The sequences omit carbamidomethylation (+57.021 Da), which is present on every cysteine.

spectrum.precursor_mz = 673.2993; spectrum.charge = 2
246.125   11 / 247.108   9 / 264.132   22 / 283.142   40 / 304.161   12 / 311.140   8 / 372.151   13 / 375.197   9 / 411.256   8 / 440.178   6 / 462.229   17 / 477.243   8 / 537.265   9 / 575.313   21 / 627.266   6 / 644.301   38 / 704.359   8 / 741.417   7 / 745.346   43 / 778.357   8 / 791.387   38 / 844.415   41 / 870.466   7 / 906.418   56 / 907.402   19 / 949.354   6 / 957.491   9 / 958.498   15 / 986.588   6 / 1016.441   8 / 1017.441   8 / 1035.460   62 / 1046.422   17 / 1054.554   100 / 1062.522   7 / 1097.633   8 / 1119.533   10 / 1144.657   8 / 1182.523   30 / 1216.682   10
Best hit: YFEDSEISEAR (prob. 0.99)
Mods: none
Chemical formula: C58H84N14O23
Calculated mass: 1344.5834 Da
Precursor error: +0.5 ppm
Protein match: Sterile alpha motif domain-containing protein 9-like (Samd9l, Q69Z37)
Protein positions: 267-277
Species: Mus musculus
Neutral mass: 1344.584 Da
Explained peaks:
mz,ion
283.142,a2
311.140,b2
375.197,y3
440.178,b3
462.229,y4
575.313,y5
704.359,y6
791.387,y7
906.418,y8
1017.441,y9-18
1035.460,y9
1182.523,y10
Probably co-isolated: QYPLVTPNEER [z=2] - y2 304.161, y5 644.301, y6 745.346, y7 844.415, y8 957.491, y9 1054.554

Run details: The sample was sourced from Mus musculus. The study asks how macrophage metabolism and proteome are reprogrammed in two mouse models of beta-globin disorders: Berkeley sickle cell mice (Berk-ss) and beta-thalassemia mice (Hbbth3/+). Both are compared with background C57BL6/J mice. Spleen macrophages, liver macrophages and peripheral blood mononuclear cells were profiled by metabolomics and proteomics. Experimental condition: material: spleen macrophages; health: beta-thalassemia; genotype: Hbbth3/+ (heterozygous beta1/beta2 globin deletion). For digestion, trypsin was used. For these measurements the instrument was timsTOF Pro 2.